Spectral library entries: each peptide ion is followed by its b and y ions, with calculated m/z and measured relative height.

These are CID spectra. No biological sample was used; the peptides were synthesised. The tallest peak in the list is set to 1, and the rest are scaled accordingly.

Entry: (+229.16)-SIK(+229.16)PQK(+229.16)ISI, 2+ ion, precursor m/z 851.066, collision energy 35
(317.202,0.05)(b(1)) (430.286,0.07)(b(2)) (636.426,0.17)(y(7)++) (685.460,1.00)(b(6)++) (689.476,0.09)(y(4))
(692.968,0.15)(y(8)++) (742.002,0.78)(b(7)++) (785.518,0.55)(b(8)++) (787.544,0.67)(b(3)) (817.534,0.03)(y(5))
(914.587,0.79)(y(6)) (1012.656,0.06)(b(5)) (1271.845,0.13)(y(7)) (1384.929,0.05)(y(8))

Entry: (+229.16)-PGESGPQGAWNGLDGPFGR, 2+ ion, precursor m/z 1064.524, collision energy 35
(384.244,0.02)(b(2)) (476.262,0.02)(y(4)) (513.287,0.13)(b(3)) (533.283,1.00)(y(5)) (600.319,0.06)(b(4))
(648.310,0.02)(y(6)) (657.341,0.05)(b(5)) (761.394,0.01)(y(7)) (818.416,0.06)(y(8)) (872.906,0.01)(y(17)++)
(882.452,0.08)(b(7)) (932.458,0.05)(y(9)) (939.473,0.07)(b(8)) (1010.510,0.15)(b(9)) (1118.538,0.06)(y(10))
(1189.575,0.02)(y(11)) (1196.590,0.07)(b(10)) (1246.596,0.06)(y(12)) (1310.633,0.09)(b(11)) (1367.654,0.03)(b(12))
(1471.708,0.05)(y(14)) (1480.738,0.06)(b(13)) (1528.729,0.05)(y(15)) (1595.765,0.89)(b(14)) (1615.761,0.09)(y(16))
(1652.787,0.02)(b(15)) (1744.804,0.01)(y(17)) (1801.825,0.01)(y(18)) (1953.929,0.03)(b(18))

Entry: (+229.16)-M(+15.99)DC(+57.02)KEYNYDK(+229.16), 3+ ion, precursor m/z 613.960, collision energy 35
(188.642,0.02)(y(1)++) (327.687,0.04)(y(3)++) (376.276,0.81)(y(1)) (377.206,0.19)(b(1)) (384.708,0.03)(y(4)++)
(390.683,0.02)(b(4)++) (455.204,0.28)(b(5)++) (466.240,0.06)(y(5)++) (491.303,1.00)(y(2)) (492.233,0.57)(b(2))
(530.761,0.08)(y(6)++) (536.736,0.67)(b(6)++) (594.809,0.14)(y(7)++) (652.263,0.29)(b(3)) (654.366,0.88)(y(3))
(675.289,0.67)(b(8)++) (732.337,0.18)(y(9)++) (768.409,0.51)(y(4)) (780.358,0.10)(b(4)) (909.401,0.08)(b(5))
(931.472,0.31)(y(5)) (1060.515,0.08)(y(6)) (1072.464,0.04)(b(6))

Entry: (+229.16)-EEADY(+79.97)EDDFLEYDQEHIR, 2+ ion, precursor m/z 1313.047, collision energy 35
(425.262,0.08)(y(3)) (488.255,0.17)(b(2)) (554.305,0.03)(y(4)) (559.292,0.13)(b(3)) (601.794,0.01)(y(9)++)
(674.319,0.69)(b(4)) (675.328,0.26)(y(10)++) (682.363,0.81)(y(5)) (797.390,0.14)(y(6)) (854.876,0.01)(y(13)++)
(917.349,0.10)(b(5)) (960.453,0.45)(y(7)) (1033.904,0.03)(y(15)++) (1046.392,0.17)(b(6)) (1069.423,0.06)(y(16)++)
(1089.496,0.25)(y(8)) (1133.944,0.03)(y(17)++) (1161.419,0.78)(b(7)) (1169.449,0.05)(b(16)++) (1202.580,0.20)(y(9))
(1225.991,0.10)(b(17)++) (1276.446,1.00)(b(8)) (1349.648,0.88)(y(10)) (1423.514,0.17)(b(9)) (1464.675,0.63)(y(11))
(1536.598,0.15)(b(10)) (1579.702,0.10)(y(12)) (1665.641,0.20)(b(11)) (1708.745,0.05)(y(13)) (1828.704,0.08)(b(12))
(1943.731,0.31)(b(13)) (1951.775,0.23)(y(14))

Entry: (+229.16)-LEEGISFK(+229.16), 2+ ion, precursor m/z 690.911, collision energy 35
(343.254,0.38)(b(1)) (376.276,0.38)(y(1)) (472.297,0.70)(b(2)) (523.344,0.33)(y(2)) (601.339,0.85)(b(3))
(610.376,0.93)(y(3)) (658.361,0.45)(b(4)) (723.460,0.16)(y(4)) (771.445,0.58)(b(5)) (780.482,1.00)(y(5))
(858.477,0.29)(b(6)) (909.524,0.66)(y(6)) (1005.545,0.15)(b(7)) (1038.567,0.68)(y(7))

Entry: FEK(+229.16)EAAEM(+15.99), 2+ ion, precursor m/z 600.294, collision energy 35
(277.118,0.36)(b(2)) (295.096,0.21)(y(2)) (366.133,0.19)(y(3)) (382.213,0.01)(b(4)++) (417.732,0.05)(b(5)++)
(437.170,0.10)(y(4)) (453.250,0.12)(b(6)++) (462.239,0.09)(y(6)++) (517.771,0.53)(b(7)++) (526.760,0.10)(y(7)++)
(566.213,0.12)(y(5)) (634.376,0.20)(b(3)) (763.419,0.24)(b(4)) (834.456,0.62)(b(5)) (905.493,1.00)(b(6))
(923.471,0.12)(y(6)) (1034.536,0.81)(b(7))

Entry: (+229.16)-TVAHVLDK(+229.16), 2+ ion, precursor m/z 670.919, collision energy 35
(331.218,0.37)(b(1)) (376.276,1.00)(y(1)) (420.761,0.03)(y(5)++) (430.286,0.15)(b(2)) (456.279,0.01)(y(6)++)
(483.285,0.01)(b(7)++) (491.303,0.11)(y(2)) (501.323,0.21)(b(3)) (505.813,0.02)(y(7)++) (604.387,0.35)(y(3))
(638.382,0.43)(b(4)) (703.455,0.18)(y(4)) (737.451,0.19)(b(5)) (840.514,0.23)(y(5)) (850.535,0.10)(b(6))
(911.551,0.19)(y(6)) (965.562,0.57)(b(7)) (1010.620,0.40)(y(7))

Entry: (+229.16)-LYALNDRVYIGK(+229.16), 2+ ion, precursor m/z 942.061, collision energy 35
(343.254,0.14)(b(1)) (376.276,0.06)(y(1)) (433.297,0.24)(y(2)) (482.811,0.18)(y(6)++) (506.318,0.15)(b(2))
(538.309,0.01)(b(7)++) (540.324,0.01)(y(7)++) (546.381,0.10)(y(3)) (577.355,0.16)(b(3)) (597.346,0.03)(y(8)++)
(653.888,0.05)(y(9)++) (669.374,0.06)(b(9)++) (689.406,0.03)(y(10)++) (690.439,0.13)(b(4)) (709.445,0.16)(y(4))
(725.916,0.07)(b(10)++) (754.427,0.07)(b(11)++) (770.938,0.11)(y(11)++) (804.482,0.09)(b(5)) (808.513,0.17)(y(5))
(919.509,1.00)(b(6)) (964.614,0.88)(y(6)) (1075.610,0.08)(b(7)) (1079.641,0.05)(y(7)) (1174.678,0.04)(b(8))
(1193.684,0.11)(y(8)) (1306.768,0.10)(y(9)) (1337.741,0.07)(b(9)) (1377.805,0.16)(y(10)) (1450.826,0.17)(b(10))
(1507.847,0.07)(b(11)) (1540.869,0.18)(y(11))

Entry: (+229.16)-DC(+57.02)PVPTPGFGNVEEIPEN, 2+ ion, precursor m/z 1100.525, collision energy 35
(345.197,0.10)(b(1)) (359.156,0.36)(y(3)) (472.240,0.03)(y(4)) (601.283,0.02)(y(5)) (602.281,0.03)(b(3))
(701.349,0.29)(b(4)) (730.325,0.03)(y(6)) (798.402,0.02)(b(5)) (829.394,0.05)(y(7)) (899.449,0.36)(b(6))
(943.437,0.15)(y(8)) (996.502,0.06)(b(7)) (1000.458,0.09)(y(9)) (1053.524,0.09)(b(8)) (1147.527,0.03)(y(10))
(1200.592,0.08)(b(9)) (1204.548,0.02)(y(11)) (1257.614,0.05)(b(10)) (1301.601,0.28)(y(12)) (1371.656,0.03)(b(11))
(1402.649,0.02)(y(13)) (1470.725,0.04)(b(12)) (1499.701,0.15)(y(14)) (1599.767,0.04)(b(13)) (1728.810,0.04)(b(14))
(1841.894,1.00)(b(15)) (1855.853,0.02)(y(17))

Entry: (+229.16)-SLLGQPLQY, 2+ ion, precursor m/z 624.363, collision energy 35
(310.140,0.05)(y(2)) (430.286,0.02)(b(2)) (520.277,0.59)(y(4)) (543.370,0.11)(b(3)) (600.392,0.02)(b(4))
(705.357,0.04)(y(6)) (728.450,1.00)(b(5)) (818.441,0.01)(y(7)) (938.587,0.16)(b(7)) (1066.646,0.02)(b(8))

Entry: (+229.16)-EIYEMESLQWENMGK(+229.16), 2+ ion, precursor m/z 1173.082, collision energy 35
(359.213,0.18)(b(1)) (376.276,0.24)(y(1)) (433.297,0.26)(y(2)) (472.297,0.31)(b(2)) (561.284,0.01)(y(7)++)
(564.338,0.16)(y(3)) (617.826,0.03)(y(8)++) (635.360,0.37)(b(3)) (661.342,0.09)(y(9)++) (678.381,0.44)(y(4))
(764.403,0.74)(b(4)) (791.384,0.06)(y(11)++) (807.423,0.41)(y(5)) (855.905,0.09)(y(12)++) (895.443,0.41)(b(5))
(937.437,0.03)(y(13)++) (993.503,1.00)(y(6)) (1024.486,0.91)(b(6)) (1111.518,0.65)(b(7)) (1121.561,0.56)(y(7))
(1224.602,0.32)(b(8)) (1234.645,0.41)(y(8)) (1321.677,0.72)(y(9)) (1352.661,0.65)(b(9)) (1450.720,0.31)(y(10))
(1538.740,0.25)(b(10)) (1581.760,0.41)(y(11)) (1667.782,0.21)(b(11)) (1710.803,0.24)(y(12)) (1781.825,0.09)(b(12))
(1873.866,0.31)(y(13)) (1912.866,0.10)(b(13)) (1969.887,0.10)(b(14)) (1986.950,0.10)(y(14))